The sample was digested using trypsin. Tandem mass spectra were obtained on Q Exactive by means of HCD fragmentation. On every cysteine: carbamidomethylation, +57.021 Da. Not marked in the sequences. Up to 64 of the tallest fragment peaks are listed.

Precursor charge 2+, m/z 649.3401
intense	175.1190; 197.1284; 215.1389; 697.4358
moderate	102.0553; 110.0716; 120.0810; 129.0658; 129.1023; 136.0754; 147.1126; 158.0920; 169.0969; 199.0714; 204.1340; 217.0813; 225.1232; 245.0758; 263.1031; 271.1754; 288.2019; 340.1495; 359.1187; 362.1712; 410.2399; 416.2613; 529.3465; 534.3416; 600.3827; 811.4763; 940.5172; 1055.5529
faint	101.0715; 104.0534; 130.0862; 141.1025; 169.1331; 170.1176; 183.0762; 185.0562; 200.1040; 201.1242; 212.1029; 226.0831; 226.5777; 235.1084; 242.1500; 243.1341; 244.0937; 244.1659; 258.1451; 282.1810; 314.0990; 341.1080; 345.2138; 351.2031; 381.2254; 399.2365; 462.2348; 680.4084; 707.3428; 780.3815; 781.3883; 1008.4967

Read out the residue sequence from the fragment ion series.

Precursor m/z = 649.3401, charge = 2+, neutral mass = 1296.666 Da.

y-ion series, C-terminus onward, starting at 19.018 (water plus a proton):
y1 175.1190: +156.1012 = R
y2 288.2019: +113.0829 = L/I
y3 416.2613: +128.0594 = Q
y4 529.3465: +113.0852 = L/I
y5 600.3827: +71.0362 = A
y6 697.4358: +97.0531 = P
y7 811.4763: +114.0405 = N
y8 940.5172: +129.0409 = E
y9 1055.5529: +115.0357 = D
Taking the last y ion from MH+ leaves 242.12 = tentatively E + L/I, or K + N, or N + Q, order unknown

These singly charged ions give only part of the sequence: [gap 242.12]DENPALQLR. Read L as L or I.

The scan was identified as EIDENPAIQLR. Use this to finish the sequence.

The gap of 242.12 is EI, calculated 242.127.
The whole peptide comes to 1296.667 Da, against 1296.666 measured.

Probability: 99%
Fragment matches: y1 175.1190, y2 288.2019, y3 416.2613, y4 529.3465, y5 600.3827, y6 697.4358, y7 811.4763, y8 940.5172, y9 1055.5529, b2 243.1341, y1-NH3 158.0920, y2-NH3 271.1754, y3-NH3 399.2365, y6-NH3 680.4084, b2-H2O 225.1232, b3-H2O 340.1495, a1 102.0553, a2 215.1389, PA-CO internal 141.1025, PA internal 169.0969, NP internal 212.1029, DE-CO internal 217.0813, EN-H2O internal 226.0831, IQ internal 242.1500, EN internal 244.0937, DE internal 245.0758, PAI internal 282.1810, DEN-H2O internal 341.1080, DEN internal 359.1187, PAIQ internal 410.2399, imm Q 101.0715